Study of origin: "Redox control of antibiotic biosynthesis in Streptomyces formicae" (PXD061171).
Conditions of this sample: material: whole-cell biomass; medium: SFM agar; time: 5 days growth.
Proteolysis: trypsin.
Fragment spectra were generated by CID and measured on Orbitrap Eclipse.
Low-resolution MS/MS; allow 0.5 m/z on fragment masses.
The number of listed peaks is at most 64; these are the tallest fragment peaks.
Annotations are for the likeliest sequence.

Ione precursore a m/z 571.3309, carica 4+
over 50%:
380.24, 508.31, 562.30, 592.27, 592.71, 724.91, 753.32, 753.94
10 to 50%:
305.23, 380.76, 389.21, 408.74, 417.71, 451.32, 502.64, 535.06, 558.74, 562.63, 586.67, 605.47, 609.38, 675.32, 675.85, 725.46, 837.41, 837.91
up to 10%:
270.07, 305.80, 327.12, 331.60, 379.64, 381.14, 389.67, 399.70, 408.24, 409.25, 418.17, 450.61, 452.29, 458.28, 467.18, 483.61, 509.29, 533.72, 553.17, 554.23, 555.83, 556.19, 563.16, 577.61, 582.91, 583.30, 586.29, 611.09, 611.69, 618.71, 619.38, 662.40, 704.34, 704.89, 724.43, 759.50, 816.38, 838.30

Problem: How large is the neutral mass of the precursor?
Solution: It comes to 2281.294 Da, via (m/z − 1.00728) × 4.

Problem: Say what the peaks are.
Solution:
* 451.32 = y1 +K[TMTpro]
* 508.31 = y2 +G
* 609.38 = y3 +T
* 305.23 = y3 2+
* 389.21 = y5 2+ +PA
* 417.71 = y6 2+ +G
* 562.30 = b7 2+
* 675.85 = b9 2+ +LI
* 724.91 = b10 2+ +V
* 753.32 = b11 2+ +G
* 837.41 = b13 2+ +PA
* 662.40 = y4-H2O
* 759.50 = y5-H2O
* 452.29 = y1 13C
* 509.29 = y2 13C

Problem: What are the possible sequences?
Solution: {"[TMTpro]-VDRFEDGLIVGPATGK[TMTpro]": "99%"}

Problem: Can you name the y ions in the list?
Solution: y1, y2, y3, y5 and y6.

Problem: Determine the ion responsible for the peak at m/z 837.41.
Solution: m/z 837.41 is assigned as b13 2+, that is, the first 13 residues (VDRFEDGLIVGPA), charge 2+.

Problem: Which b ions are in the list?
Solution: b7, b9, b10, b11 and b13.

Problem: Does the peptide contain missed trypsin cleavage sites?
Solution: Yes: after R3 (1 in all).